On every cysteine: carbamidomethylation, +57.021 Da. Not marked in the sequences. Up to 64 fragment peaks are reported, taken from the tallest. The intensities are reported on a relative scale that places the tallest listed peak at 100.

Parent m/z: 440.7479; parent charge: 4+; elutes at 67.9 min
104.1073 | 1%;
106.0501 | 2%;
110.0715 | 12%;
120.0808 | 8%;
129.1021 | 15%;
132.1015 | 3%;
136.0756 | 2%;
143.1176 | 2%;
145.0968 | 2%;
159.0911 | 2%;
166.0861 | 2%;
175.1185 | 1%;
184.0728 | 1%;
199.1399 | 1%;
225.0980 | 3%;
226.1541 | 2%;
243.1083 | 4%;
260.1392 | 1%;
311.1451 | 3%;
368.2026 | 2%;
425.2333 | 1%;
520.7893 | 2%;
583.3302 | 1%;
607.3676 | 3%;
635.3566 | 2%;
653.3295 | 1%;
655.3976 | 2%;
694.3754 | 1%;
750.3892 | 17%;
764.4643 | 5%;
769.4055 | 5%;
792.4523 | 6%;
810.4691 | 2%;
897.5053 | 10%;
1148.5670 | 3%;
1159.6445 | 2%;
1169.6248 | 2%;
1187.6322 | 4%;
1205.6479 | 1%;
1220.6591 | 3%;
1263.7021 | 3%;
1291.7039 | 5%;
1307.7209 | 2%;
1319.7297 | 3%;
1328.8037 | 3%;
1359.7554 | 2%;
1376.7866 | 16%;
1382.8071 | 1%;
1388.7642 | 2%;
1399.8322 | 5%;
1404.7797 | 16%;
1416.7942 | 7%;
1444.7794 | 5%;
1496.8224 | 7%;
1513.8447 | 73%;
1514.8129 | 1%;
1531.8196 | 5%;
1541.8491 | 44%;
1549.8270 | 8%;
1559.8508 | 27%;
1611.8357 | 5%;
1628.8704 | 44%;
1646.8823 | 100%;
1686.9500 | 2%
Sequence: IPNRGPLDKWRALHS (prob. 0.98)
PTMs: none; Elemental formula: C79H126N26O20; Error: -1.0 ppm; Intensity explained: 45%; Cleavages seen: 9 of 14; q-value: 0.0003; Precursor neutral mass: 1758.962 Da
Annotation: 106.05 y1, 110.07 H immonium, 159.09 W immonium, 225.10 y2-18, 243.11 y2, 368.20 internal PNR, 583.33 y5, 607.37 a6, 635.36 b6, 694.38 b12-17^2, 769.41 y6, 897.51 y7, 1159.64 b10-18, 1205.65 y10-17, 1376.79 a12, 1404.78 b12, 1531.82 y13-18, 1549.83 y13, 1628.87 y14-18, 1646.88 y14

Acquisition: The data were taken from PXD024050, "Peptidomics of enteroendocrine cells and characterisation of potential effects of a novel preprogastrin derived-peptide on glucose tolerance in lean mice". Derived from Mus musculus. Digestion enzyme: none used. MS instrument: Q Exactive.